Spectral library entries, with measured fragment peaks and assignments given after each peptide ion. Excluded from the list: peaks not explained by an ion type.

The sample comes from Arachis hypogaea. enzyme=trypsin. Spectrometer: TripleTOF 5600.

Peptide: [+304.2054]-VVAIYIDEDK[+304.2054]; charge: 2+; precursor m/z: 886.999
376.290 8 a1
404.279 100 b1
451.320 47 y1
503.352 43 b2
546.396 7 a3
566.345 7 y2
574.381 49 b3
687.471 30 b4
695.390 13 y3
810.400 10 y4
850.534 27 b5
905.497 5 y5-H2O
923.486 8 y5
963.624 14 b6
1078.648 14 b7
1086.576 5 y6
1207.704 5 b8
1270.688 12 y8
1322.717 13 b9
1351.744 7 y9-H2O
1369.734 6 y9
Certainty: 99%